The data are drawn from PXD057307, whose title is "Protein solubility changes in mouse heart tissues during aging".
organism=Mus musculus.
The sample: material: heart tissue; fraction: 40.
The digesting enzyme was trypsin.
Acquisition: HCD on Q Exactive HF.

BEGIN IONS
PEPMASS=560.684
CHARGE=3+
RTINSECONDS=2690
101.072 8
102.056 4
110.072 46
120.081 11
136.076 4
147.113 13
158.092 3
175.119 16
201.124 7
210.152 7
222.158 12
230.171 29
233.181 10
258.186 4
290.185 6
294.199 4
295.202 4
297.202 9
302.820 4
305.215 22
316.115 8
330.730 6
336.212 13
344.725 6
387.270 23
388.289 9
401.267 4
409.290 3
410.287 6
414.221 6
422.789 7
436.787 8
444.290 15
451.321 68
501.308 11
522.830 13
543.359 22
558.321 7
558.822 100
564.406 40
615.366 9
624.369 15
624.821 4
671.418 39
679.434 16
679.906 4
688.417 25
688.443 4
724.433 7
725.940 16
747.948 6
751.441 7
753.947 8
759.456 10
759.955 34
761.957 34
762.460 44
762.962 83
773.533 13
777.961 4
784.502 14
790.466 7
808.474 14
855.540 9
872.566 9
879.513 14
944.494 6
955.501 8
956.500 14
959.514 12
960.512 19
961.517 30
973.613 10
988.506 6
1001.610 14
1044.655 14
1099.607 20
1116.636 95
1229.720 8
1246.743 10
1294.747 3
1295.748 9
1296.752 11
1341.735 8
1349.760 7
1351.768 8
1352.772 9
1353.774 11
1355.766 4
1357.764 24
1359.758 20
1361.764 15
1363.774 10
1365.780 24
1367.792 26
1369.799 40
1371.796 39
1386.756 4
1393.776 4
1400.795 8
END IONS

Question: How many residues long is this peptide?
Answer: 9 amino acid residues.

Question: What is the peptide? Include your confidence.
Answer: [TMTpro]-RVQLAEDLK[TMTpro] (prob. 99%)

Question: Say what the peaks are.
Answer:
b(7)²⁺: 558.822
b(7): 1116.636
y(1): 451.321
y(2): 564.406
b(3)-NH3: 671.418
b(2)-NH3: 543.359
intact tag: 305.215
b(7)-NH3: 1099.607
y(3): 679.434
b(4)-NH3: 784.502
y(5): 879.513
b(6): 1001.610
y(4): 808.474
b(3)-NH3²⁺: 336.212
b(6)²⁺: 501.308
a(6): 973.613
b(5)-NH3: 855.540
b(5): 872.566
b(8)²⁺: 615.366
imm Q: 101.072
b(5)²⁺: 436.787
b(8): 1229.720
internal AED: 316.115
y(4)-H2O: 790.466
b(3)²⁺: 344.725
imm E: 102.056
b(3): 688.443
b(4)²⁺: 401.267

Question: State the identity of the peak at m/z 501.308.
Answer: m/z 501.308 is identified as b(6)²⁺, representing the first 6 residues (RVQLAE), charge 2+.

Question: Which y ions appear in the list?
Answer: y1, y2, y3, y4 and y5.